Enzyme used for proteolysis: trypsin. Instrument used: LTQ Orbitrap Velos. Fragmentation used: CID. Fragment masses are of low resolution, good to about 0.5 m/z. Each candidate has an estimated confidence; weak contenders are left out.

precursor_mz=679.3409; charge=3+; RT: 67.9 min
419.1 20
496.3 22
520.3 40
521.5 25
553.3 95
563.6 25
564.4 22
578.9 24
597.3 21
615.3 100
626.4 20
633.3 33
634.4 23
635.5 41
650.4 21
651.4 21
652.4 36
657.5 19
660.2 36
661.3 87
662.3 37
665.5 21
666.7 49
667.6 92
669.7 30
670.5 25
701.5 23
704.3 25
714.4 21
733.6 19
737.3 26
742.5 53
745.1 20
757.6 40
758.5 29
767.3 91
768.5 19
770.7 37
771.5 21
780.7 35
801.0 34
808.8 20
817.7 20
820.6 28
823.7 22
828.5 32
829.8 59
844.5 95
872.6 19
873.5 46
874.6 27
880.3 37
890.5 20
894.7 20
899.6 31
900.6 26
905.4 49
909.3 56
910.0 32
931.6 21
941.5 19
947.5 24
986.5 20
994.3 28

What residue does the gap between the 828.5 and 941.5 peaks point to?
A difference of 113.0 is observed; it matches leucine or isoleucine (L/I), residue mass 113.1.

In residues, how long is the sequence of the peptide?
It has 18 residues.

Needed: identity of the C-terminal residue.
Arginine, symbol R.

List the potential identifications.
EKEDLAAAITNLDVGFC(pam)R - confident, 99%

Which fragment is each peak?
496.3 → y(3)
553.3 → y(4)
578.9 → b(11)++
597.3 → b(5)-H2O
615.3 → b(5)
635.5 → b(12)++
652.4 → y(5)
733.6 → b(14)-H2O++
742.5 → b(14)++
767.3 → y(6)
768.5 → y(6) M+1
828.5 → b(8)
844.5 → b(16)++
880.3 → y(7)
931.6 → b(17)++
941.5 → b(9)

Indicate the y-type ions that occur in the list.
y3, y4, y5, y6 and y7.

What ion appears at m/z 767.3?
Peak m/z 767.3 -> y(6): the last 6 residues (DVGFCR), charge 1+.

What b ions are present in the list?
b5, b8, b9, b11, b12, b14, b16 and b17.